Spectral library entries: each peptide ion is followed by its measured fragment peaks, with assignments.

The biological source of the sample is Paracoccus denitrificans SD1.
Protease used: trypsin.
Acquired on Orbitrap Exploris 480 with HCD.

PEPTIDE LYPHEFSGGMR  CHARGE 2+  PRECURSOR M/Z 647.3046
509.232; 100 <y9++>
460.705; 55 <y8++>
783.345; 51 <y7>
235.119; 46 <PH internal>
1017.456; 34 <y9>
249.160; 25 <a2>
136.076; 24 <Y immonium>
654.302; 23 <y6>
465.698; 18
920.403; 15 <y8>
166.061; 13
110.072; 10 <H immonium>
540.284; 9
207.124; 9 <PH-CO internal>
364.161; 8 <PHE internal>
500.228; 8 <y9-H2O++>
507.234; 7 <y5>
277.154; 7 <b2>
445.211; 7
175.119; 6 <y1>
427.201; 6
590.761; 6 <y10++>
246.180; 6
147.113; 5
629.337; 5
267.109; 5 <HE internal>
129.102; 5
101.071; 4
417.218; 4
274.104; 4
370.181; 4
420.201; 3 <y4>
426.198; 3
129.066; 3
530.301; 3
416.214; 3
558.296; 3
512.286; 2
203.139; 2
369.179; 2
Estimated confidence: 99%

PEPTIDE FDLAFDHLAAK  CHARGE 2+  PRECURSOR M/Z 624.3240
120.081; 100 <F immonium>
263.102; 93 <b2>
872.461; 69 <y8>
801.424; 65 <y7>
235.107; 42 <a2>
376.187; 35 <b3>
985.545; 30 <y9>
584.283; 26
493.276; 25 <y9++>
539.330; 25 <y5>
110.072; 24 <H immonium>
147.113; 23 <y1>
654.355; 20 <y6>
289.187; 19 <y3>
217.097; 17
129.102; 17 <y1-H2O>
218.150; 17 <y2>
655.320; 17
401.216; 17 <y7++>
130.086; 16 <y1-NH3>
771.365; 15
1100.570; 15 <y10>
875.457; 15
436.734; 14 <y8++>
884.449; 13
185.129; 12 <LA internal>
201.122; 12 <y2-NH3>
447.222; 11 <b4>
697.362; 11
550.792; 10 <y10++>
185.165; 10
157.133; 10 <LA-CO internal>
402.272; 10 <y4>
400.163; 10 <FDH internal>
804.424; 10
726.358; 10
768.402; 8
556.288; 8
229.118; 8 <DL internal>
136.076; 8
Estimated confidence: 99%